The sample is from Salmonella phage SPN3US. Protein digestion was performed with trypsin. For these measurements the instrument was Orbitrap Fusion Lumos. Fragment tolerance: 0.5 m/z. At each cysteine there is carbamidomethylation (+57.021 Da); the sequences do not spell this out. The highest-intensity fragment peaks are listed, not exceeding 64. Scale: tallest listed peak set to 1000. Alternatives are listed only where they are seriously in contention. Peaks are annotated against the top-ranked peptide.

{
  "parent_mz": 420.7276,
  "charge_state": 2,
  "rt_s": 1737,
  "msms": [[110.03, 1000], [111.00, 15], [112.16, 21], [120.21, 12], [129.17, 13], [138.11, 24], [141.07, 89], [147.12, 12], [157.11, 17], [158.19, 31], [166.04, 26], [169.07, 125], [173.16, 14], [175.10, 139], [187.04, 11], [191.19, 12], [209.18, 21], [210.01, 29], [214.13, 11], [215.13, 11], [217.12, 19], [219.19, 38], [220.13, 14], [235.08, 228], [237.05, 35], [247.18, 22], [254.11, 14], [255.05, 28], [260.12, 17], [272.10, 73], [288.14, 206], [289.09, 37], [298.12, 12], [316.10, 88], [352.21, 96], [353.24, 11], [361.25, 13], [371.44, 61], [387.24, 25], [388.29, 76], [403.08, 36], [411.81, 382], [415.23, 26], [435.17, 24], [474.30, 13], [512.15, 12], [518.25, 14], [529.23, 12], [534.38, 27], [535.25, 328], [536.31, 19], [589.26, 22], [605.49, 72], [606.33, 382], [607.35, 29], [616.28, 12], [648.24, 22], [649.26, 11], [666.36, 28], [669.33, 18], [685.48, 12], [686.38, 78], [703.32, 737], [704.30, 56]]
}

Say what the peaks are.
m/z 175.10: y1+
m/z 388.29: y3+
m/z 535.25: y4+
m/z 606.33: y5+
m/z 703.32: y6+
m/z 352.21: y6++
m/z 235.08: b2+
m/z 666.36: b6+
m/z 272.10: y2-NH3+
m/z 589.26: y5-NH3+
m/z 686.38: y6-NH3+
m/z 288.14: b3-H2O+
m/z 435.17: b4-H2O+
m/z 534.38: b5-H2O+
m/z 648.24: b6-H2O+
m/z 411.81: parent-H2O++
m/z 536.31: y4+ iso1
m/z 607.35: y5+ iso1
m/z 704.30: y6+ iso1

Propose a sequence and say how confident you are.
1. HPAFVNR [secure, 99%]